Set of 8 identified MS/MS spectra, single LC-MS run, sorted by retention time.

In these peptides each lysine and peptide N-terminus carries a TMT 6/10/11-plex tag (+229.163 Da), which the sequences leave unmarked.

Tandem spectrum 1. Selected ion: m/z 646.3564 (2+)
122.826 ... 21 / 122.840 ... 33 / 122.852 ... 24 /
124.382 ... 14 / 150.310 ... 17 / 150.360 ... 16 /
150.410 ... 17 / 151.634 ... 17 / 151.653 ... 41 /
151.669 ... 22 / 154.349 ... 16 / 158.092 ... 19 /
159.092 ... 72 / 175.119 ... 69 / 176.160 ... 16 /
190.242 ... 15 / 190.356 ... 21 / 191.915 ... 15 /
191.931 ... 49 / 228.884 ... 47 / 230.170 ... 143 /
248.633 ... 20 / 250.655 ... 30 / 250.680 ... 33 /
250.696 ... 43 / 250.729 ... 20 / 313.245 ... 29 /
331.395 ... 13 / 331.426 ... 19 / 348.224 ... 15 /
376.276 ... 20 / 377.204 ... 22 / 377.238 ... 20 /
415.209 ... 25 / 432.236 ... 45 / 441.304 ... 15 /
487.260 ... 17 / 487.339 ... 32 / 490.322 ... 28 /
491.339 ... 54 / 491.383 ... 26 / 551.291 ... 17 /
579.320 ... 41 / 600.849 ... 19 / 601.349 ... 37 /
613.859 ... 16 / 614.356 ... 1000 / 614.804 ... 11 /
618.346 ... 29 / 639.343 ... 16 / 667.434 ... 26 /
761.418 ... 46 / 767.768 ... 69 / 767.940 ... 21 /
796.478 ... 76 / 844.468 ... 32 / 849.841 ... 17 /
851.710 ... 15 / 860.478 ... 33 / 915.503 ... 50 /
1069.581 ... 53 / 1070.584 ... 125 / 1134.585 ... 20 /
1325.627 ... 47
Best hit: M[+15.9949]AGLLEWAR (0.90)
Modified residues: oxidation on M1
Matched intensity: 54%
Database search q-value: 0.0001
Explained peaks: y1-NH3 at 158.092 | imm(W) at 159.092 | y1 at 175.119 | whole tag at 230.170 | b1 at 377.204 | y3-NH3 at 415.209 | y3 at 432.236 | b3-H2O at 487.260 | prec-CH4SO 2+ at 614.356 | b4 at 618.346 | b5-CH4SO at 667.434 | b6-CH4SO at 796.478 | y7 at 844.468 | b6 at 860.478 | y8 at 915.503

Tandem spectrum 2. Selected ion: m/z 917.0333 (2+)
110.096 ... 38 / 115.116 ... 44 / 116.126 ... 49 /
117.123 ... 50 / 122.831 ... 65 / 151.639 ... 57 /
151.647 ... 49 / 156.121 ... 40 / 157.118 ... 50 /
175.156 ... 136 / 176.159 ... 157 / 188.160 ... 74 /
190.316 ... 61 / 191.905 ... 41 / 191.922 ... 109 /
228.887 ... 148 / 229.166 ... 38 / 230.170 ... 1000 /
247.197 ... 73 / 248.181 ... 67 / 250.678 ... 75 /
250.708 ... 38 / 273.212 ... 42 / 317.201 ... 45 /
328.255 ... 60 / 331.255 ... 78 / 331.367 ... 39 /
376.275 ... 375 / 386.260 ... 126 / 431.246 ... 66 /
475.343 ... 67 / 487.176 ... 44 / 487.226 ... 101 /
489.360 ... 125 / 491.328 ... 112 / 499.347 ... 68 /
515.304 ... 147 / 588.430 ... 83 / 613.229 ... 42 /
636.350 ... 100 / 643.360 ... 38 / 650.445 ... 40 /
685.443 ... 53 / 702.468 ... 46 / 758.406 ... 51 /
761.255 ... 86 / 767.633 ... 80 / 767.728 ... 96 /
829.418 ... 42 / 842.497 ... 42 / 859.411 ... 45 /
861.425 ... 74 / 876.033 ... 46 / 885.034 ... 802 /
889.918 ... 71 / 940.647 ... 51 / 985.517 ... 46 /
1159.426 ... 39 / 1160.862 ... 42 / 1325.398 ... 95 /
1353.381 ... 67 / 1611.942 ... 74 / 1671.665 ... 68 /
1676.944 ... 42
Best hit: AVDQGEGVLM[+15.9949]IVK (0.90)
Modified residues: oxidation on M10
Matched intensity: 43%
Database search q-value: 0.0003
Explained peaks: whole tag at 230.170 | a1 at 273.212 | y1 at 376.275 | y2 at 475.343 | b3 at 515.304 | y3 at 588.430 | b4 at 643.360 | y12-NH3 2+ at 758.406 | b6 at 829.418 | prec-CH4SO 2+ at 885.034 | b8 at 985.517

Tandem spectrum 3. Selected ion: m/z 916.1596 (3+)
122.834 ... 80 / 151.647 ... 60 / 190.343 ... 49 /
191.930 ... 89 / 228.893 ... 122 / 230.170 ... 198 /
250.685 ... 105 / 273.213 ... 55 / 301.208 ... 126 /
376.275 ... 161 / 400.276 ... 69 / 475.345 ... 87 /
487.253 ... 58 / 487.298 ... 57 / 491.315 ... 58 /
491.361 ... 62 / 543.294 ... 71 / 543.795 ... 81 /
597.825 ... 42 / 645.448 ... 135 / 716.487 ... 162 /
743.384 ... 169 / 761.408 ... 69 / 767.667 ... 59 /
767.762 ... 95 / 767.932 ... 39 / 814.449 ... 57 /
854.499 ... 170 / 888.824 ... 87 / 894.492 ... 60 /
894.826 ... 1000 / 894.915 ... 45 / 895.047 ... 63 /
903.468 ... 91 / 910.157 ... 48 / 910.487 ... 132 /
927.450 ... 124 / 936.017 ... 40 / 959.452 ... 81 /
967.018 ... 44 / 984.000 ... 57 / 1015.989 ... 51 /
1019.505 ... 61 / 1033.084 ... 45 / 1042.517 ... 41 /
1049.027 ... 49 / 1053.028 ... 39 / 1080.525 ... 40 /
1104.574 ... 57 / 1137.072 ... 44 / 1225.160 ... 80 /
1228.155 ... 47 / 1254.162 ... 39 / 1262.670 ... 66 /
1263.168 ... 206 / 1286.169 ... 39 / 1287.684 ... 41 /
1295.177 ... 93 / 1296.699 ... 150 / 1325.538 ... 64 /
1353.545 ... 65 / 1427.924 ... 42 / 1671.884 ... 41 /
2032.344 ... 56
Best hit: AVLEGDRDHGSFM[+15.9949]AGEIAGLVK (0.99)
Modified residues: oxidation on M13
Matched intensity: 45%
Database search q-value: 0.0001
Explained peaks: whole tag at 230.170 | a1 at 273.213 | b1 at 301.208 | y1 at 376.275 | b2 at 400.276 | y2 at 475.345 | b8 2+ at 543.294 | b8 2+ 13C at 543.795 | y4 at 645.448 | y5 at 716.487 | b6 at 814.449 | prec-CH4SO 3+ at 894.826 | prec-H2O 3+ at 910.157 | prec-NH3 3+ at 910.487 | b16 2+ at 959.452 | y16 2+ at 967.018 | b17 2+ at 1015.989 | b18-H2O 2+ at 1042.517 | y18 2+ at 1053.028

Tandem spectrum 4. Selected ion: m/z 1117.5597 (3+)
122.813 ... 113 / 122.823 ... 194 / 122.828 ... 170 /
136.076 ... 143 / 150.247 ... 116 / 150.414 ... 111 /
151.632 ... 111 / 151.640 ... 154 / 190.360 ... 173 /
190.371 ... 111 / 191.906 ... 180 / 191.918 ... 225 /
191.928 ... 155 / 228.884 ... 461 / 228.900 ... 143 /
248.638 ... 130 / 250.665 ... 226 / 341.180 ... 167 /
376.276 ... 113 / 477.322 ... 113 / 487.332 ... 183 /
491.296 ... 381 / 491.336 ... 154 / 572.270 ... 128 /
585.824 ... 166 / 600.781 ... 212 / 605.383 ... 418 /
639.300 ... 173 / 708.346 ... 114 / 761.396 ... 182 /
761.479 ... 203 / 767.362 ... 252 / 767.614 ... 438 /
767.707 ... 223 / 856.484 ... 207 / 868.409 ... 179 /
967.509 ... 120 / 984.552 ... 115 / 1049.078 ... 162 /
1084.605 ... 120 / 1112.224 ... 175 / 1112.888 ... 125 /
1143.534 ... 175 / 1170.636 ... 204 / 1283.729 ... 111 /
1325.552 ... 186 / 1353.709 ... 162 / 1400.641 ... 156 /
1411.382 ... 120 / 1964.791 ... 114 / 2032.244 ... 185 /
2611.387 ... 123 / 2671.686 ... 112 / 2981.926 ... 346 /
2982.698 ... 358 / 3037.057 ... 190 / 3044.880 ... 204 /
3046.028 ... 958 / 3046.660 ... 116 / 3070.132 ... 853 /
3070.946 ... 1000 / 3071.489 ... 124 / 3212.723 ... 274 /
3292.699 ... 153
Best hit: MYDGATQFGAEYAYGNVISVQNHGATK (0.90)
Modified residues: only the fixed ones
Matched intensity: 19%
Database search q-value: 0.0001
Explained peaks: imm(Y) at 136.076 | y1 at 376.276 | y2 at 477.322 | y9 2+ at 585.824 | y4 at 605.383 | b3 at 639.300 | b5 at 767.362 | y6 at 856.484 | b6 at 868.409 | y7-NH3 at 967.509 | y7 at 984.552 | b8 at 1143.534 | y9 at 1170.636 | y10 at 1283.729 | b11 at 1400.641

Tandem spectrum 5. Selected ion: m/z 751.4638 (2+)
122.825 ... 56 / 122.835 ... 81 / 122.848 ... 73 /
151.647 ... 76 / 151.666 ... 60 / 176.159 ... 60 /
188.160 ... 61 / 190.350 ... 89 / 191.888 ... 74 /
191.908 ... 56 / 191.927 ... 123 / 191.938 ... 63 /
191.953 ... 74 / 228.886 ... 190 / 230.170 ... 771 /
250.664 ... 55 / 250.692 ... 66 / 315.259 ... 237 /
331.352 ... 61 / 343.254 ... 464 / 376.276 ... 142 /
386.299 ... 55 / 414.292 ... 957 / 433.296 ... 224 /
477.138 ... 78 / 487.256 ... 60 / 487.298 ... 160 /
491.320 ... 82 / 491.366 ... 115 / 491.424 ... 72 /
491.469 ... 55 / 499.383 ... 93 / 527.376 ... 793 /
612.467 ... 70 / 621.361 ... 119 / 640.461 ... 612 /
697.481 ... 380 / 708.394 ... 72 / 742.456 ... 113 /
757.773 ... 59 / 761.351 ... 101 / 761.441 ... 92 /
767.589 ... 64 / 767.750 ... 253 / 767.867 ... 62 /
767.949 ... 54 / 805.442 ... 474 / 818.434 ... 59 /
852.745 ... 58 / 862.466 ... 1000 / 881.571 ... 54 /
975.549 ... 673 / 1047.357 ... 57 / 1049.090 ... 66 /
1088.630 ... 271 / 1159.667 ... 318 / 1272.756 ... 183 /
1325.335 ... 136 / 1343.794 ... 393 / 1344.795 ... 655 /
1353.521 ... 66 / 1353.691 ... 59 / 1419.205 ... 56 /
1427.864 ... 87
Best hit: IAILGPSGMGK (0.99)
Modified residues: only the fixed ones
Matched intensity: 64%
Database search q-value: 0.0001
Explained peaks: whole tag at 230.170 | a1 at 315.259 | b1 at 343.254 | y1 at 376.276 | a2 at 386.299 | b2 at 414.292 | y2 at 433.296 | a3 at 499.383 | b3 at 527.376 | a4 at 612.467 | y4 at 621.361 | b4 at 640.461 | b5 at 697.481 | y5 at 708.394 | prec-H2O 2+ at 742.456 | y6 at 805.442 | y7 at 862.466 | b7 at 881.571 | y8 at 975.549 | y9 at 1088.630 | y10 at 1159.667

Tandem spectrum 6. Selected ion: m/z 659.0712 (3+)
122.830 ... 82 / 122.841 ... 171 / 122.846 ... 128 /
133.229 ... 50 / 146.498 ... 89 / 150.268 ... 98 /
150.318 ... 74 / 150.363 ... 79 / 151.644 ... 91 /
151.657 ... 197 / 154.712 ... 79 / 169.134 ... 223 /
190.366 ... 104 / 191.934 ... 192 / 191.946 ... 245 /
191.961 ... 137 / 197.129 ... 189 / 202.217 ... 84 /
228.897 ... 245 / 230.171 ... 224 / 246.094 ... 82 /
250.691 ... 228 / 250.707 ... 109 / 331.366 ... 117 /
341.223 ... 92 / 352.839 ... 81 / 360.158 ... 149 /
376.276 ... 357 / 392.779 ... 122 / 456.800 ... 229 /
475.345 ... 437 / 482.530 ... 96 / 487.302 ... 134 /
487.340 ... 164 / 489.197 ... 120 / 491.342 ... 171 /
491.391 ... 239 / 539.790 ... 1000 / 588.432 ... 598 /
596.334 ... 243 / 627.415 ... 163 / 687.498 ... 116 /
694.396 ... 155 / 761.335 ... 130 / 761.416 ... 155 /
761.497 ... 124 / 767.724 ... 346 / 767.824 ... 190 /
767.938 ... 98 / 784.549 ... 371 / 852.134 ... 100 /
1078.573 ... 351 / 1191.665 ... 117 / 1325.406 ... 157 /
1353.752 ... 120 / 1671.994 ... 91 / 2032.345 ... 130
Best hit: RIAEYTDLPVIVK (0.99)
Modified residues: only the fixed ones
Matched intensity: 39%
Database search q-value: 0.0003
Explained peaks: whole tag at 230.171 | y1 at 376.276 | y5 2+ at 392.779 | y2 at 475.345 | b7 2+ at 539.790 | y3 at 588.432 | b8 2+ at 596.334 | y4 at 687.498 | b10 2+ at 694.396 | y5 at 784.549 | b7 at 1078.573 | b8 at 1191.665

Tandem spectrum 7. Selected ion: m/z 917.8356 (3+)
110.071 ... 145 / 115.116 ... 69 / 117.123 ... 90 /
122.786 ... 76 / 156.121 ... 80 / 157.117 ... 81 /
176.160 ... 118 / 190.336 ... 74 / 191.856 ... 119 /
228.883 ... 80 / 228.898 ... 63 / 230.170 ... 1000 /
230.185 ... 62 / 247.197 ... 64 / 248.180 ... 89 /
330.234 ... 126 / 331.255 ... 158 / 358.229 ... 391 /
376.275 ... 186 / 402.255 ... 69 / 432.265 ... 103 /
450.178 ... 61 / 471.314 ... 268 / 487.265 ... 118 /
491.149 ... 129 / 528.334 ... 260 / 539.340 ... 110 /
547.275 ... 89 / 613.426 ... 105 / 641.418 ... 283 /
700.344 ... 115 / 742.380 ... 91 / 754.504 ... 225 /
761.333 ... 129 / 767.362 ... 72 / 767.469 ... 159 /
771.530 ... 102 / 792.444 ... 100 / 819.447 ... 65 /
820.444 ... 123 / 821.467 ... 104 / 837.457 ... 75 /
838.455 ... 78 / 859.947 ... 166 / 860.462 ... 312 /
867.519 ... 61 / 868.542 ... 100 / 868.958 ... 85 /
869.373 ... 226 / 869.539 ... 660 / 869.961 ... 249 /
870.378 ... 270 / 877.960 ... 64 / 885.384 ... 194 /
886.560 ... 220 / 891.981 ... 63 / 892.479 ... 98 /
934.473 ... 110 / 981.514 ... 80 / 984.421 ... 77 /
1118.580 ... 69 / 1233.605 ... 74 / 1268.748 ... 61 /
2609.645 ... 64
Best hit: AMDITVPVVIHLDHGNYEAAK (0.90)
Modified residues: only the fixed ones
Matched intensity: 20%
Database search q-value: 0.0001
Explained peaks: imm(H) at 110.071 | whole tag at 230.170 | y1 at 376.275 | b3 at 547.275 | y11 2+ at 742.380 | y5-H2O at 792.444 | y7 at 981.514 | y8 at 1118.580 | y9 at 1233.605 | b10 at 1268.748

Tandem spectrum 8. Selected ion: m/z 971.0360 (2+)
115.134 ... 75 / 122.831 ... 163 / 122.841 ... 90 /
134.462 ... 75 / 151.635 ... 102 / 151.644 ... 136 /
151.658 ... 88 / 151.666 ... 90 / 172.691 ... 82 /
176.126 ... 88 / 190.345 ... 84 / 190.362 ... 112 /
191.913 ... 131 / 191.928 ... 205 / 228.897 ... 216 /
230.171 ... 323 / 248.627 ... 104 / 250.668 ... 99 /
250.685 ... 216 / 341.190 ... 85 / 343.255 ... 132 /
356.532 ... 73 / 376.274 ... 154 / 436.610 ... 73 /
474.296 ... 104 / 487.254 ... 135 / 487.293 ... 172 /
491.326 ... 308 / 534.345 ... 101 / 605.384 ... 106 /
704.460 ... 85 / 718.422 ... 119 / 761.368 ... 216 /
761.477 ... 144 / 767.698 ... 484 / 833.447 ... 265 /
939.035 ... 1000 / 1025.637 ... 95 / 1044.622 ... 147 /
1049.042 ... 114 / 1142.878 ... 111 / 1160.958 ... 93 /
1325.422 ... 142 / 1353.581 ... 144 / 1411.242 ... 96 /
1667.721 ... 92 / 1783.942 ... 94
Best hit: LMMLDM[+15.9949]GSLVAGTK (0.90)
Modified residues: oxidation on M6
Matched intensity: 33%
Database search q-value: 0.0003
Explained peaks: whole tag at 230.171 | b1 at 343.255 | y1 at 376.274 | b2 at 474.296 | y3 at 534.345 | y4 at 605.384 | b4 at 718.422 | b5 at 833.447 | prec-CH4SO 2+ at 939.035 | y9-CH4SO at 1044.622

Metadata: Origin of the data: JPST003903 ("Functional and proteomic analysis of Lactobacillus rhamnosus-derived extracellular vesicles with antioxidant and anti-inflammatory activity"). The specimen is from Lacticaseibacillus rhamnosus. Experimental condition: strain: BS-Pro-8 (KCTC 15876BP); material: bacterial vesicles (extracellular vesicles and cell-derived vesicles, pooled); method: TMT 6-plex, nano-LC C18, Orbitrap Exploris 480; tmt channels: extracellular vesicles and cell-derived vesicles. Digestion: trypsin. Precursor fragmentation: HCD.